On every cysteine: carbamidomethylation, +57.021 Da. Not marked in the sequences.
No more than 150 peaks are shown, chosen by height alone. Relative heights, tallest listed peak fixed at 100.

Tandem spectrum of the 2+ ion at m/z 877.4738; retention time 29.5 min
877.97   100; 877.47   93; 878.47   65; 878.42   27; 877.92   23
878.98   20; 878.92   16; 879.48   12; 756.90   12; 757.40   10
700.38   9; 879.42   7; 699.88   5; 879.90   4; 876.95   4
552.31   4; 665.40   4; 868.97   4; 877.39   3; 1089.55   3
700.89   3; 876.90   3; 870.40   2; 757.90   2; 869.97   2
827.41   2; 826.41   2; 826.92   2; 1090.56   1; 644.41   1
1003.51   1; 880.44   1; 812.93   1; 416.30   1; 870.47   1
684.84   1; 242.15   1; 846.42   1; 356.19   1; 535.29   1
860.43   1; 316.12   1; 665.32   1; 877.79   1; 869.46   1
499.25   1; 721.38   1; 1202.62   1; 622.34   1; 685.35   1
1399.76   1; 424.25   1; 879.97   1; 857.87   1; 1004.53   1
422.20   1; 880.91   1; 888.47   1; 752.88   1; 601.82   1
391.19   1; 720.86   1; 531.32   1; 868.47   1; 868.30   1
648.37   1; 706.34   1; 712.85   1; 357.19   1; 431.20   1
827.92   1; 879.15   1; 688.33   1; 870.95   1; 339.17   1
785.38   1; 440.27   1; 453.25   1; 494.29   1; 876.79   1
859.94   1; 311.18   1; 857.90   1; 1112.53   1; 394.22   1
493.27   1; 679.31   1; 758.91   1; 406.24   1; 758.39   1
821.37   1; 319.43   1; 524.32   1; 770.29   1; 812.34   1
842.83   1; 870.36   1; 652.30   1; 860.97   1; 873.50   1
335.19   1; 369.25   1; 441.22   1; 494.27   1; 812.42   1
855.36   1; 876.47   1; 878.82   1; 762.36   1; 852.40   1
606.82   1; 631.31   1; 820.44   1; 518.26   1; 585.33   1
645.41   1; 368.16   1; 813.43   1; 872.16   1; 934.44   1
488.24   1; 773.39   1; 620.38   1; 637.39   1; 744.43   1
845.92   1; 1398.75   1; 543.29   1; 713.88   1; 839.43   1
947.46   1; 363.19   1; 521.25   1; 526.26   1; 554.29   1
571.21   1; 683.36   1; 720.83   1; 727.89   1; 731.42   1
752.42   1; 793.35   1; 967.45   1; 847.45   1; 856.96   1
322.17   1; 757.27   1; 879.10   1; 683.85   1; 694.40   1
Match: IQNPVISNEDLDKIR (confident)
Elemental formula: C75H128N22O26 | Calculated mass: 1752.9370 Da | Mass error: -2.3 ppm | Explained intensity: 65% | Bond coverage: 10 of 14 | Measured neutral mass: 1752.933 Da | Order not shown by the fragments: I1-Q2, E9-D10, K13-R15
Identified fragments: 416.30 is y3 +KIR, 531.32 is y4 +D, 644.41 is y5 +L, 888.47 is y7 +ED, 1089.55 is y9 +SN, 1202.62 is y10 +I, 601.82 is y10 2+, 1398.75 is y12 +PV, 699.88 is y12 2+, 756.90 is y13 2+ +N, 242.15 is b2 +IQ, 356.19 is b3 +N, 453.25 is b4 +P, 552.31 is b5 +V, 665.40 is b6 +I, 752.42 is b7 +S, 812.42 is y14-NH3 2+, 339.17 is b3-NH3, 535.29 is b5-NH3, 648.37 is b6-NH3, 524.32 is a5, 868.47 is precursor-H2O 2+, 868.97 is precursor-NH3 2+, 877.47 is precursor 2+, 424.25 is internal-NPVI, 645.41 is y5 M+1, 757.40 is y13 2+ M+1, 757.90 is y13 2+ M+2, 869.46 is precursor-NH3 2+ M+1, 877.97 is precursor 2+ M+1, 878.47 is precursor 2+ M+2, 878.98 is precursor 2+ M+3, 1090.56 is y9 M+1

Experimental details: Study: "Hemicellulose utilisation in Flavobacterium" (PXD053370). Organism(s): Flavobacterium sp. F52. Sample details: material: whole cells; medium: minimal A medium with glucose. The proteins had been digested by trypsin. Mass spectrometer: Orbitrap Fusion.